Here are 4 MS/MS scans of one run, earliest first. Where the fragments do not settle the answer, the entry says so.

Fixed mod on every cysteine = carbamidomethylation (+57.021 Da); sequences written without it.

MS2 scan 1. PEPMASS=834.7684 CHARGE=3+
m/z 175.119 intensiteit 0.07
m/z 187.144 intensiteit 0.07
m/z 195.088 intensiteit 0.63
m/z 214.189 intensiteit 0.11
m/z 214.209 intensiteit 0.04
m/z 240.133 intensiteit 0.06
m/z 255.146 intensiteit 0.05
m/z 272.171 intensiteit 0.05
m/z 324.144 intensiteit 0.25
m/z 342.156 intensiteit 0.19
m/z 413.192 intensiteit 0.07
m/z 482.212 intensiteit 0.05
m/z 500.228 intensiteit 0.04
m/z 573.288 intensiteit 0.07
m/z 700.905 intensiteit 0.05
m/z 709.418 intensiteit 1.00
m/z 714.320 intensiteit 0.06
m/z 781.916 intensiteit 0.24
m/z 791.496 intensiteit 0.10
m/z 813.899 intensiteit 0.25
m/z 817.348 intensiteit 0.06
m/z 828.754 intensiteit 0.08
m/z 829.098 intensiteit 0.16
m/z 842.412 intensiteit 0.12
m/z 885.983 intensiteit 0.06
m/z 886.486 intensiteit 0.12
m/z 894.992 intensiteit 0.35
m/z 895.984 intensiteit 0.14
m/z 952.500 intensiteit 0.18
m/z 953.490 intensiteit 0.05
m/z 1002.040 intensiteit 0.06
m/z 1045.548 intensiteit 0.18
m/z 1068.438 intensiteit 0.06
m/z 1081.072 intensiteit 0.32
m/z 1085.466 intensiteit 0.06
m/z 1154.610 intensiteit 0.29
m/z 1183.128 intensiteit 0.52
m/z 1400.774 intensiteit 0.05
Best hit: HGFASVDQNEPPSRKE[+14.0157]PVQLPR (15%) or HGFASVDQNEPPSR[+14.0157]KEPVQLPR (15%) or HGFASVDQNEPPSRK[+14.0157]EPVQLPR (10%)
Explained peaks for the first candidate: 175.119 = y1; 272.171 = y2; 709.418 = y12++; 894.992 = y15++; 952.500 = y16++; 1002.040 = y17++; 1045.548 = y18++; 1081.072 = y19++; 1154.610 = y20++; 1183.128 = y21++; 195.088 = b2; 342.156 = b3; 413.192 = b4; 500.228 = b5; 714.320 = b7; 1085.466 = b10; 255.146 = y2-NH3; 700.905 = y12-NH3++; 885.983 = y15-H2O++; 886.486 = y15-NH3++; 324.144 = b3-H2O; 482.212 = b5-H2O; 1068.438 = b10-NH3; 828.754 = precursor-H2O+++; 829.098 = precursor-NH3+++

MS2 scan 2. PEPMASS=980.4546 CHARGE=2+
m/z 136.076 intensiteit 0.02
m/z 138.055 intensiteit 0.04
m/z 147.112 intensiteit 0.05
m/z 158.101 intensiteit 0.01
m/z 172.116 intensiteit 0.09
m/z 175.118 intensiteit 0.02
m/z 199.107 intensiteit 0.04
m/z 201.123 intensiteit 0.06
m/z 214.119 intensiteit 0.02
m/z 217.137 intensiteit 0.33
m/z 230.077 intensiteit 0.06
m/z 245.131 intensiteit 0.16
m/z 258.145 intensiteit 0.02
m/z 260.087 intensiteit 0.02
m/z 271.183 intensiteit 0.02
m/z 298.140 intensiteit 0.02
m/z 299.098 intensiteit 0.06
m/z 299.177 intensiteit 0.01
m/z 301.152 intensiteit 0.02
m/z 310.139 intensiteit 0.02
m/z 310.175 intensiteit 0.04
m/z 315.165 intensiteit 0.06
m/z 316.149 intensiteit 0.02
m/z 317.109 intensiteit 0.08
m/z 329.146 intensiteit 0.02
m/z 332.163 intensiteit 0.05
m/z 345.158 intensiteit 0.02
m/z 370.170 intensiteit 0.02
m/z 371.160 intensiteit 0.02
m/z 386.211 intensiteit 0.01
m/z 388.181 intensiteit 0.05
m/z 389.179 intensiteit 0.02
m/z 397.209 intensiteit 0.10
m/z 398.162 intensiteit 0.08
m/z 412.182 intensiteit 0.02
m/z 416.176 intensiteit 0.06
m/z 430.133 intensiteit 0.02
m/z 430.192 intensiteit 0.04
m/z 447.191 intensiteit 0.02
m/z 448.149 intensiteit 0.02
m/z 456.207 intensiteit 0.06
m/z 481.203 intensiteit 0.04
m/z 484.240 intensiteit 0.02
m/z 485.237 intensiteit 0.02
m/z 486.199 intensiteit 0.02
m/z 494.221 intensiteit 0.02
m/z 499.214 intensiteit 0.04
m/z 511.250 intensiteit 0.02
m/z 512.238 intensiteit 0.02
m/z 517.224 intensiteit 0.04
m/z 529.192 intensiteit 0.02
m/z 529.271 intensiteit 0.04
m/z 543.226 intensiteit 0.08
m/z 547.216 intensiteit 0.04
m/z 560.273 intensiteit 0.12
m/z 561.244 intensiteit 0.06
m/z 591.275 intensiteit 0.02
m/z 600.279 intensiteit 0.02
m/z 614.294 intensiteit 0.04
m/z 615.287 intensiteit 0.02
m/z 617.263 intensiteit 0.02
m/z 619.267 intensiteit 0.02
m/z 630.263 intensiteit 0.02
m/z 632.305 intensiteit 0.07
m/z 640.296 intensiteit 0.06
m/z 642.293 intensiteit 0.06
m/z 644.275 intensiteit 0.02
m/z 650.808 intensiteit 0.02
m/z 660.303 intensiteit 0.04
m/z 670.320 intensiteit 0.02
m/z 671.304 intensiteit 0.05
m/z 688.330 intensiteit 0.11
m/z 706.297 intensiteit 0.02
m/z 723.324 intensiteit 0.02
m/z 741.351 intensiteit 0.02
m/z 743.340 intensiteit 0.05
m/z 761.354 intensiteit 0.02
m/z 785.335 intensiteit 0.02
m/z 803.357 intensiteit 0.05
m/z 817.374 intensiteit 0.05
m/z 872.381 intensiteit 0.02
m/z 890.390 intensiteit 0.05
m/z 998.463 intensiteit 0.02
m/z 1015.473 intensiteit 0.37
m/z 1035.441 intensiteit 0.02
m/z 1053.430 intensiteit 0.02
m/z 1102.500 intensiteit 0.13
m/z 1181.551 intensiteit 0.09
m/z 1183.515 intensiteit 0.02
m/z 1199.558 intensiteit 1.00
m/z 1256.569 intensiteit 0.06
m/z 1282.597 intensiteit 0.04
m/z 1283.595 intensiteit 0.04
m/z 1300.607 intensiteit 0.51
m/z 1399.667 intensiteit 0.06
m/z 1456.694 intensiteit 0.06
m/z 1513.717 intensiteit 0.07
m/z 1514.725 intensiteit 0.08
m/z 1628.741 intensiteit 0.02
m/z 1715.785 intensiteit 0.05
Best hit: M[+15.9949]LS[+27.9949]AGGVTPSPTEQYSYK (85%)
Explained peaks: 147.112 = y1; 310.175 = y2; 397.209 = y3; 560.273 = y4; 688.330 = y5; 817.374 = y6; 1015.473 = y8; 1102.500 = y9; 1199.558 = y10; 600.279 = y10++; 1300.607 = y11; 650.808 = y11++; 1399.667 = y12; 1456.694 = y13; 1513.717 = y14; 447.191 = b4; 660.303 = b7; 761.354 = b8; 670.320 = y5-H2O; 671.304 = y5-NH3; 1181.551 = y10-H2O; 591.275 = y10-H2O++; 1282.597 = y11-H2O; 1283.595 = y11-NH3; 486.199 = b5-H2O; 543.226 = b6-H2O; 642.293 = b7-H2O; 743.340 = b8-H2O; 632.305 = a7; 199.107 = internal TP; 201.123 = internal VT; 214.119 = internal GGV; 258.145 = internal GVT; 315.165 = internal GGVT; 456.207 = internal PTEQ; 512.238 = internal PSPTE; 640.296 = internal PSPTEQ; 136.076 = imm(Y); 1514.725 = y14 iso1

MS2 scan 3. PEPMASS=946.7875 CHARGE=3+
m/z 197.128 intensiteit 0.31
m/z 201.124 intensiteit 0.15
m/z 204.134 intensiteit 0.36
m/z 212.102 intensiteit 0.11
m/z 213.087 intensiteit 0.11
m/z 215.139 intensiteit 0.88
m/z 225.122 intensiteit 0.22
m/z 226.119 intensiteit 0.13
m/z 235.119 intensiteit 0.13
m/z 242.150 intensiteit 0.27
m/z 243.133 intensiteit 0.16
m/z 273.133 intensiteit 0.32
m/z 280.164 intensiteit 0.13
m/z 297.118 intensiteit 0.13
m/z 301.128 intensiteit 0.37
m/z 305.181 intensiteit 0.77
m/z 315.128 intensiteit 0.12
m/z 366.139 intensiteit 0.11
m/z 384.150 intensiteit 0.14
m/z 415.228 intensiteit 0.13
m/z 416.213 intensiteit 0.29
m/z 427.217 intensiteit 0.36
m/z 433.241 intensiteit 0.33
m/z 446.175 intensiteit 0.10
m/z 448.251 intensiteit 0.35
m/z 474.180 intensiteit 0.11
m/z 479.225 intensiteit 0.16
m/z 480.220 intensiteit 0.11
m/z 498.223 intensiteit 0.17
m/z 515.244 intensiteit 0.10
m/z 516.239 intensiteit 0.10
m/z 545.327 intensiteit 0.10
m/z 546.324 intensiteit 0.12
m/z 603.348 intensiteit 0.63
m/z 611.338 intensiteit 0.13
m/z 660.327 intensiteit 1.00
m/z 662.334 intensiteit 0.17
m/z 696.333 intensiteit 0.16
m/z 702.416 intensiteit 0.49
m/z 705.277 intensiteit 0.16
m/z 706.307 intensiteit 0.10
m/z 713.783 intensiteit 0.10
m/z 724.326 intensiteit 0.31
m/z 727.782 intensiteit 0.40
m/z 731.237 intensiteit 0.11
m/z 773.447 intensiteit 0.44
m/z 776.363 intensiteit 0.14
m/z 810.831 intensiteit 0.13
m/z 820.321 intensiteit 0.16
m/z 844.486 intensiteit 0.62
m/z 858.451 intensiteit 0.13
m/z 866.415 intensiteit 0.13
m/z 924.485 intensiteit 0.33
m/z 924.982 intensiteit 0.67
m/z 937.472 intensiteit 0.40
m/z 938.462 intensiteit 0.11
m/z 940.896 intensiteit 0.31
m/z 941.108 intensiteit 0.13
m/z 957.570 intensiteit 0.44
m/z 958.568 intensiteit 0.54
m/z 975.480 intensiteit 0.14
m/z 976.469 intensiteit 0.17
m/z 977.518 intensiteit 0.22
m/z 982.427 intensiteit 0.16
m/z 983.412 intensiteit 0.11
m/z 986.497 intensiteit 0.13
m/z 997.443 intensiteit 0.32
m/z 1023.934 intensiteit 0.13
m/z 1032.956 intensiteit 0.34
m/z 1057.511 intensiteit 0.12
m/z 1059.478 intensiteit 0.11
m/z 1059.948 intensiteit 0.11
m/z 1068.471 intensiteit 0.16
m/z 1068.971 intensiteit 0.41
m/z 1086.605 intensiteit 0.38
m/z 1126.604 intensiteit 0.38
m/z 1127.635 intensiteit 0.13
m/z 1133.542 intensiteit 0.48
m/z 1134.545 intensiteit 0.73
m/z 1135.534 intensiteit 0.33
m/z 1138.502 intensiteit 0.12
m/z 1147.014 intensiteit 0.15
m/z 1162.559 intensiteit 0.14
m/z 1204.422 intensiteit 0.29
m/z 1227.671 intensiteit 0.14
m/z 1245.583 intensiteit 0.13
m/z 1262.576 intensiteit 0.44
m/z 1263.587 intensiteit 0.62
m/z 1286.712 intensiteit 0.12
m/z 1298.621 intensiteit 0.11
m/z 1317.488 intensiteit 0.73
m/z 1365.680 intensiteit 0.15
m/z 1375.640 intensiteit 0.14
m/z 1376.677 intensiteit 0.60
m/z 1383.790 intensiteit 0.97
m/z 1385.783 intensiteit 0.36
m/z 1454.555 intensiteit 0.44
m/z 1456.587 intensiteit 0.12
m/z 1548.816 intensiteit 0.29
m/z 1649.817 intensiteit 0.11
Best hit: EISDAAHCCCIHPSLEIAAVGLQTGK with an M+1 precursor (99%)
Explained peaks: 204.134 = y2; 305.181 = y3; 433.241 = y4; 546.324 = y5; 603.348 = y6; 702.416 = y7; 773.447 = y8; 844.486 = y9; 957.570 = y10; 1086.605 = y11; 1286.712 = y13; 1383.790 = y14; 1057.511 = y19++; 243.133 = b2; 516.239 = b5; 724.326 = b7; 1204.422 = b10; 1317.488 = b11; 1454.555 = b12; 727.782 = b12++; 940.896 = b16++; 997.443 = b17++; 1032.956 = b18++; 1068.471 = b19++; 415.228 = y4-H2O; 416.213 = y4-NH3; 1245.583 = y23-H2O++; 225.122 = b2-H2O; 498.223 = b5-H2O; 706.307 = b7-H2O; 810.831 = b14-H2O++; 1023.934 = b18-H2O++; 1059.478 = b19-H2O++; 215.139 = a2; 696.333 = a7; 201.124 = internal IS; 235.119 = internal HP; 242.150 = internal LQ; 427.217 = internal PSLE; 611.338 = internal PSLEIA; 958.568 = y10 iso1; 1068.971 = b19++ iso1

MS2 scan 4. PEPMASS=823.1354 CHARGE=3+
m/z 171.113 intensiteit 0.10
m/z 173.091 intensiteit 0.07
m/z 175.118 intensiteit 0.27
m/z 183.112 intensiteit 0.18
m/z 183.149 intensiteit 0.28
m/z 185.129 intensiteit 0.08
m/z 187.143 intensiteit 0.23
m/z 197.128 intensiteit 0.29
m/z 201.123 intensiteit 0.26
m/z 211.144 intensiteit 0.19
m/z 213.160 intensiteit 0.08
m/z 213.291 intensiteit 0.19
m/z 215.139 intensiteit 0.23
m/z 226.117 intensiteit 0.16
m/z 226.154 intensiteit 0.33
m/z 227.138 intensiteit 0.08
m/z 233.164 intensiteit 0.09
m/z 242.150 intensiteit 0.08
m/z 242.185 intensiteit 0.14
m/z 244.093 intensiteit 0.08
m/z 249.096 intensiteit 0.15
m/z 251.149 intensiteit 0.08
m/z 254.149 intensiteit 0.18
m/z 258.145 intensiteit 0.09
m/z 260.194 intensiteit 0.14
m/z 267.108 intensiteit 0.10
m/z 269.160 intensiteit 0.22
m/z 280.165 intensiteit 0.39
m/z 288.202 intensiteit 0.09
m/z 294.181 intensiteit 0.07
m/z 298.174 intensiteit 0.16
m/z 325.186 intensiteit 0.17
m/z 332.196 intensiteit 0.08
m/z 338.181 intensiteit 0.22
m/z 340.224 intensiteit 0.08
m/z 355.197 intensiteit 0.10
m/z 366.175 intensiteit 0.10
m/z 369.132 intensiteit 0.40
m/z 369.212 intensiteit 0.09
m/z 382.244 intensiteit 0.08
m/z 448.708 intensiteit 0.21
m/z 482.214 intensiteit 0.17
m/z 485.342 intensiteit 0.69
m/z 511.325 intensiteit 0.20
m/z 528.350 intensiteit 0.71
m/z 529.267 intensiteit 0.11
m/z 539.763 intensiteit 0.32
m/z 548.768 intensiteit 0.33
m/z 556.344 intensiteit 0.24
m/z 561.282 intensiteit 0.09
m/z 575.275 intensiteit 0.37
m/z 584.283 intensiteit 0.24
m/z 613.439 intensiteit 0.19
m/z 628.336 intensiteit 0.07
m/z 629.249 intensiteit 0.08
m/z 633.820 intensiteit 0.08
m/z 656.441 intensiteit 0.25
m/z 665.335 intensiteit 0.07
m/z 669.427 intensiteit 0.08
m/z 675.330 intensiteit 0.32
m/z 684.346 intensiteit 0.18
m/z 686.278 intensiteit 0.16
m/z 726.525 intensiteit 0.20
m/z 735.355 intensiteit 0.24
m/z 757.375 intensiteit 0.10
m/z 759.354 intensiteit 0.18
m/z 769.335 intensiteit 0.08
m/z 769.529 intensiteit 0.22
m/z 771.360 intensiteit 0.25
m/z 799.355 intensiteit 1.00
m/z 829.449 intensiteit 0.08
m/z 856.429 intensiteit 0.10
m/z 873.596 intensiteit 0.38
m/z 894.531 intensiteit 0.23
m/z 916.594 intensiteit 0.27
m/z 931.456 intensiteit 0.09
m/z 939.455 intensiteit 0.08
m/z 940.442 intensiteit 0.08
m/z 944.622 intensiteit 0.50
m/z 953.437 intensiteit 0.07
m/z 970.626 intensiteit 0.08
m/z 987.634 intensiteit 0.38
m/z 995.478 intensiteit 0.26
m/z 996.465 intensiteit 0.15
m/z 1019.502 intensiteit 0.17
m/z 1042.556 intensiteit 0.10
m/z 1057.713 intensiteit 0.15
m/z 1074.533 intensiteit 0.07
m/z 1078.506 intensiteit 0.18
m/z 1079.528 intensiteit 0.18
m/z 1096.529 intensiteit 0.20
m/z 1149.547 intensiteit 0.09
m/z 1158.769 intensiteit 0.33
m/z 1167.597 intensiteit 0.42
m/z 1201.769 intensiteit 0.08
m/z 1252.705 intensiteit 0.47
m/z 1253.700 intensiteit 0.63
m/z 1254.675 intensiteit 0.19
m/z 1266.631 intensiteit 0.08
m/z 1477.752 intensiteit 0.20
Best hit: ACHLM[+15.9949]GLPVTAVTLAFLKPK[+43.0058]IK (70%) or ACHLM[+15.9949]GLPVTAVTLAFLK[+43.0058]PKIK (15%)
Explained peaks for the first candidate: 260.194 = y2; 528.350 = y4; 656.441 = y5; 769.529 = y6; 916.594 = y7; 987.634 = y8; 1201.769 = y10; 369.132 = b3; 482.214 = b4; 629.249 = b5; 686.278 = b6; 799.355 = b7; 448.708 = b8++; 995.478 = b9; 1096.529 = b10; 548.768 = b10++; 584.283 = b11++; 1266.631 = b12; 633.820 = b12++; 684.346 = b13++; 242.185 = y2-H2O; 511.325 = y4-NH3; 735.355 = b7-CH4SO; 1078.506 = b10-H2O; 539.763 = b10-H2O++; 1149.547 = b11-H2O; 575.275 = b11-H2O++; 675.330 = b13-H2O++; 771.360 = a7; 280.165 = internal PVT-H2O; 298.174 = internal PVT; 332.196 = internal LAF; 369.212 = internal PVTA; 382.244 = internal PK[+43.0058]I

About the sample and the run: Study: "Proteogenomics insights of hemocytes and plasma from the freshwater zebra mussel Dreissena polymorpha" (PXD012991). Material from Dreissena polymorpha was analysed. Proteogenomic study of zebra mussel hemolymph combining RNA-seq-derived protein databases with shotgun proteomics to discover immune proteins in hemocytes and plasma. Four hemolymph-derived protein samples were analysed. Enzyme used for proteolysis: trypsin. Run on Q Exactive.